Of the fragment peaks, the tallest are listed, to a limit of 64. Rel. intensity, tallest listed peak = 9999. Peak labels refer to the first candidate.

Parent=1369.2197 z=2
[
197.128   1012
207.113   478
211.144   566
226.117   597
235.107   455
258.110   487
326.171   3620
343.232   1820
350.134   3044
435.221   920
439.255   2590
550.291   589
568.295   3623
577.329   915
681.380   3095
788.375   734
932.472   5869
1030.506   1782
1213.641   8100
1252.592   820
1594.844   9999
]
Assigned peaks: 1594.84 (y15); 1213.64 (y11); 932.47 (y8); 568.30 (int(PVELE)); 326.17 (int(DIP)); 681.38 (int(PVELEL)); 350.13 (b3); 439.26 (int(IPVE)); 343.23 (y3); 1030.51 (b9); 197.13 (int(PV)); 577.33 (y5); 788.38 (b7); 226.12 (int(PQ)); 211.14 (int(IP)); 207.11 (a2); 235.11 (b2)
Candidates, best first:
  YADIPVELELPQGVPALPEEAYPVK 0.90
Mods: none
Formula: C128H197N27O39
Calculated mass: 2736.4262 Da
Precursor error: -0.5 ppm
Bond coverage: 9 of 24
Precursor neutral mass: 2736.425 Da
Order not fixed by the main ion series: Y1-A2, I4-E7, L8-E9, P11-V14, P15-L17, P18-E20, A21-Y22, P23-K25

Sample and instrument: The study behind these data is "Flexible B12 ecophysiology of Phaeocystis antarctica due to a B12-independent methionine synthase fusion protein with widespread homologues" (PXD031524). Origin (species): Phaeocystis antarctica. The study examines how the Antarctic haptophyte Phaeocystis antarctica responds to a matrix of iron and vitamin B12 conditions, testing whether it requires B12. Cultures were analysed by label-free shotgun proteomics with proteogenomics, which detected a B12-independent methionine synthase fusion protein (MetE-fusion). Enzyme used for proteolysis: trypsin. Mass spectrometer: Q Exactive.